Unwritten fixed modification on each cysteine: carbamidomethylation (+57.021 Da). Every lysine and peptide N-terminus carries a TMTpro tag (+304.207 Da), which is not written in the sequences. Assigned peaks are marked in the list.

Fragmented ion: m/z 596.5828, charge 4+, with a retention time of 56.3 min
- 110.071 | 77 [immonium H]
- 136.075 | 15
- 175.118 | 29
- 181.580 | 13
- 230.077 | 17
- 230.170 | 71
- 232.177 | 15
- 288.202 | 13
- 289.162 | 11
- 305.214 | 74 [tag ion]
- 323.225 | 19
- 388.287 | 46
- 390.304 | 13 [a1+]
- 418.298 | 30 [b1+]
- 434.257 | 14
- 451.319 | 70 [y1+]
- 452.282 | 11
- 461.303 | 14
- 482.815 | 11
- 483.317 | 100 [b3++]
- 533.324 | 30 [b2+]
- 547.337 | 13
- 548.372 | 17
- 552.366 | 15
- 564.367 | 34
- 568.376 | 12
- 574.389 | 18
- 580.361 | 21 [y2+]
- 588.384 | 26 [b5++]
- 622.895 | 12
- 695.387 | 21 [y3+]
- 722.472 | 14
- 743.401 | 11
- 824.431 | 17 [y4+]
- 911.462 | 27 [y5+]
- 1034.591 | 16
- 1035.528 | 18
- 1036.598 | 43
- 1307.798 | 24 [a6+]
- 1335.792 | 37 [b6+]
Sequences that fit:
1. IDKPLCHSEDEK (near certain)
Molecular formula: C85[13C]21H174N20[15N]6O32S
Mass error: -0.6 ppm
Bond coverage: 10 of 11
Protein match: Stromal interaction molecule 1 (Stim1, P70302)
Measured neutral mass: 2382.302 Da
Order not shown by the fragments: P4-L5

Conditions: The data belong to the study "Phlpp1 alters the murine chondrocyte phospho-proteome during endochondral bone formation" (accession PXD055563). organism=Mus musculus. Experimental condition: material: chondrocytes; extract: total protein (unenriched); fraction: 05. Proteolysis: trypsin. Spectra were acquired on Orbitrap Fusion Lumos.